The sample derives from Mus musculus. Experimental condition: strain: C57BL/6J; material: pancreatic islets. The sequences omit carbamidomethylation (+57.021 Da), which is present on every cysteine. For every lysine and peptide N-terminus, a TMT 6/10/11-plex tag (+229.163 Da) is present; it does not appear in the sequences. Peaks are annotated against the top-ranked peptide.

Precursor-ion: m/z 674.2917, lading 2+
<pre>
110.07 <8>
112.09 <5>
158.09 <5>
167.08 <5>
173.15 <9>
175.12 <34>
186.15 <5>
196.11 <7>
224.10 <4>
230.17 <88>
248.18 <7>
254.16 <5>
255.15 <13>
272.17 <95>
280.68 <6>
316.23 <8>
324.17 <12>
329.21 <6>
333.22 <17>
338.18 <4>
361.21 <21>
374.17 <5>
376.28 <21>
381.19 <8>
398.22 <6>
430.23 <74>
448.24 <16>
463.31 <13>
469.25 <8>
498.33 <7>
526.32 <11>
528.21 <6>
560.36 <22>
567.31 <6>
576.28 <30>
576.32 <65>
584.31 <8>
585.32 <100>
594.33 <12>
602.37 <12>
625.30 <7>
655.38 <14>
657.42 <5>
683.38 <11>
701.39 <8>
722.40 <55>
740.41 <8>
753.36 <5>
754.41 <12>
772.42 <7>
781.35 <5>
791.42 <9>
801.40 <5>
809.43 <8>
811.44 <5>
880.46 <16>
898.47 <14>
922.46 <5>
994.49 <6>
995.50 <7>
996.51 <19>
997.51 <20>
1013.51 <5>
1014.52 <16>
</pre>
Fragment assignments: y1 = 175.12, y2 = 272.17, b1 = 361.21, b2 = 528.21, b5 = 781.35, y1-NH3 = 158.09, y2-H2O = 254.16, y2-NH3 = 255.15, y4-H3PO4 = 398.22, y5-H3PO4 = 469.25, y8-H3PO4 = 722.40, b2-H3PO4 = 430.23, b4-H3PO4 = 584.31, b5-H3PO4 = 683.38, b6-H3PO4 = 754.41, b7-H3PO4 = 811.44, a1 = 333.22, a5 = 753.36, parent-H3PO4^2+ = 625.30, R-NH3 immonium = 112.09, intact tag = 230.17
Putative peptide: MS[+79.9663]PGVAGS[+79.9663]PR, 99%
Mods: phosphorylation on S2 and phosphorylation on S8
Formula: C47[13C]4H89N14[15N]O21P2S
Precursor mass error: +2.3 ppm
Cleavages seen: 5 of 9
From protein: Nuclear receptor coactivator 2 (Ncoa2, Q61026)
Taxon: Mus musculus
Measured neutral mass: 1346.569 Da